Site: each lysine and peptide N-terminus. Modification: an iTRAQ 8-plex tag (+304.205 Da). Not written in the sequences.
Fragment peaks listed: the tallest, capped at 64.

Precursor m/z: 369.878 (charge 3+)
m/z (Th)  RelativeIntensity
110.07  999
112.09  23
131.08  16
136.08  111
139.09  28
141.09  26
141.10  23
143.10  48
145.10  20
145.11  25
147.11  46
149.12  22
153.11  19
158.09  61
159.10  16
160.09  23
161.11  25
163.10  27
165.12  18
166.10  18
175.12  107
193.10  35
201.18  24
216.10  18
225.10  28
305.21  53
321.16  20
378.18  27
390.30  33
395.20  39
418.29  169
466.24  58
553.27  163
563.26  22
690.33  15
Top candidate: LHSAGYR (99%)
Elemental formula: C42[13C]7H78N15[15N]O13
Calculated monoisotopic mass: 1106.6139 Da
Share of listed intensity explained: 78%
Bonds covered: 5 of 6
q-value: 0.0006
Taxon: Acanthochromis polyacanthus
Neutral mass: 1106.612 Da
Order not fixed by the main ion series: G5-Y6
Assignments:
| m/z | ion |
|---|---|
| 175.12 | y1 |
| 395.20 | y3 |
| 466.24 | y4 |
| 553.27 | y5 |
| 690.33 | y6 |
| 418.29 | b1 |
| 158.09 | y1-NH3 |
| 321.16 | y2-NH3 |
| 378.18 | y3-NH3 |
| 390.30 | a1 |
| 216.10 | internal-SAG |
| 225.10 | internal-HS |
| 110.07 | imm H |
| 112.09 | imm R-NH3 |
| 136.08 | imm Y |

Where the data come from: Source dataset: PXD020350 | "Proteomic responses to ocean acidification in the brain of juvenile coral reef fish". Sample organism: Acanthochromis polyacanthus. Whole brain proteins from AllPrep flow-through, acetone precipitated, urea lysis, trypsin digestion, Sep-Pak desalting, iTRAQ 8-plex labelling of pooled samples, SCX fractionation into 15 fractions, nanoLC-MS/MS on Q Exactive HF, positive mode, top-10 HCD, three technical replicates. Sample conditions: material: whole brain; time: juvenile, 5 weeks old; extract: protein, tryptic peptides, SCX fractionated; mixed channels: control and elevated CO2 (short-term, long-term, inter-generational) for sensitive and tolerant parental phenotypes. The proteins were cleaved with trypsin. Spectra were acquired on Q Exactive HF.